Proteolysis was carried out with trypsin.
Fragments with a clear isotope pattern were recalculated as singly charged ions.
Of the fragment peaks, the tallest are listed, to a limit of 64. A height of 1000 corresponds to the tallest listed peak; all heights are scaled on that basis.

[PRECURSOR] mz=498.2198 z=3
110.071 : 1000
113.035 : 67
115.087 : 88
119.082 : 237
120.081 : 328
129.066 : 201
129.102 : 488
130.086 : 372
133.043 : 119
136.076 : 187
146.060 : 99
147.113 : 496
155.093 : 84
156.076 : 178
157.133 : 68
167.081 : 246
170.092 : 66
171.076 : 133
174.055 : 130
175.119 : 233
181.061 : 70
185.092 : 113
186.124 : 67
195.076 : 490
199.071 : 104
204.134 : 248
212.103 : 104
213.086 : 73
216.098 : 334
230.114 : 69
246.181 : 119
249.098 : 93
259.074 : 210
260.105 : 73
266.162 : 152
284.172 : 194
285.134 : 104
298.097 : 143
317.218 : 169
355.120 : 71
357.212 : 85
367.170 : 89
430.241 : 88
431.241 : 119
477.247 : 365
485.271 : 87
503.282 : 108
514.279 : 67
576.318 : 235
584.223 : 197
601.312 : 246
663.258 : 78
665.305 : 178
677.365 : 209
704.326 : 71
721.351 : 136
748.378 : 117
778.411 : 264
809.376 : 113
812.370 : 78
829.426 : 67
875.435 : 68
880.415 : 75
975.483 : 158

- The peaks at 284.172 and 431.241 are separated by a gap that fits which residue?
  The spacing comes out at 147.069. That corresponds to phenylalanine (F), residue mass 147.068.

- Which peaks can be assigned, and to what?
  {"H immonium": 110.071, "F immonium": 120.081, "y1-H2O": 129.102, "y1-NH3": 130.086, "C(cam) immonium": 133.043, "y1": 147.113, "b2-H2O": 212.103, "b2-NH3": 213.086, "b2": 230.114, "y2-H2O": 266.162, "y2": 284.172, "int(HC(cam)G)": 355.120, "b3": 367.170, "y3": 431.241, "y4-CH4SO": 514.279, "b5": 584.223, "y5-CH4SO": 601.312, "b6-H2O": 663.258, "y5": 665.305, "y6-CH4SO": 748.378, "y6": 812.370}

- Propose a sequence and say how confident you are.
  1. TQHC(cam)GPFSM(ox)FHK, 99%